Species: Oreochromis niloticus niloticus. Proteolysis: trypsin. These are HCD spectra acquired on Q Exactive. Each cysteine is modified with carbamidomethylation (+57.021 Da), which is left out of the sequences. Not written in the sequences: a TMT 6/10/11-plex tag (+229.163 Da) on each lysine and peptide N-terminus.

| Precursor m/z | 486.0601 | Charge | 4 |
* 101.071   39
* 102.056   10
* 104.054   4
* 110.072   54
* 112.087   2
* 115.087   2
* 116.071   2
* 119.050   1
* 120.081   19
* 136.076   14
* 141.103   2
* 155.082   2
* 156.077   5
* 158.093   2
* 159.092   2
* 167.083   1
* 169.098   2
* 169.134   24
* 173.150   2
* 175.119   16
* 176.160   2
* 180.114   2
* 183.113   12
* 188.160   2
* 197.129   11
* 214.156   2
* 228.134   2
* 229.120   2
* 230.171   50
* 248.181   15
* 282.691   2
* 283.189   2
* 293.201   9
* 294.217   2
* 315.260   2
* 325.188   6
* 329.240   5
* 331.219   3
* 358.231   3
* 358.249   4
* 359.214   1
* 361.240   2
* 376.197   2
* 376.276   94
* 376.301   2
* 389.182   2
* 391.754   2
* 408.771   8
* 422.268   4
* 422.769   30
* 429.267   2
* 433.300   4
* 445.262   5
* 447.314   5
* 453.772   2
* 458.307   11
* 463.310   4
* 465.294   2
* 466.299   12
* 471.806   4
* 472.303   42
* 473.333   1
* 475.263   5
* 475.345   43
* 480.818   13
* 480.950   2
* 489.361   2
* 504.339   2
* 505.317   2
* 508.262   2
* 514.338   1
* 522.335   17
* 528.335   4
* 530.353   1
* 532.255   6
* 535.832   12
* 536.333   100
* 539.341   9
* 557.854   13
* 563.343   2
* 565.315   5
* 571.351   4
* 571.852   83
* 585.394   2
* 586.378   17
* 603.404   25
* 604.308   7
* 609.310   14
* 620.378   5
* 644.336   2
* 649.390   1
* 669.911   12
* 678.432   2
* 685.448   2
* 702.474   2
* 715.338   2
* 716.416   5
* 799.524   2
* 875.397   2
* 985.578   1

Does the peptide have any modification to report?
Negative.

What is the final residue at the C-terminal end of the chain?
Lysine [K].

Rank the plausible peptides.
1. KQEVQAPVQVK: 0.99

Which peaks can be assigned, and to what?
101.071: Imm-Q, 102.056: Imm-E, 141.103: int. AP-CO, 169.098: int. AP, 169.134: int. PV-CO, 197.129: int. PV, 228.134: int. VQ, 229.120: int. EV, 230.171: cleaved tag, 294.217: b1++, 325.188: int. PVQ, 358.249: b2++, 376.276: y1, 391.754: y5-NH3++, 422.769: b3++, 472.303: b4++, 475.345: y2, 536.333: b5++, 563.343: b6-NH3++, 571.852: b6++, 585.394: y3-H2O, 586.378: y3-NH3, 603.404: y3, 620.378: b7++, 669.911: b8++, 685.448: y4-NH3, 702.474: y4, 799.524: y5

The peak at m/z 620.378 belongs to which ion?
For m/z 620.378, the assignment is b7++: the first 7 residues (KQEVQAP), charge 2+.

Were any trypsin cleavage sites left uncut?
The missed-cleavage count is 1, with no cut after K1.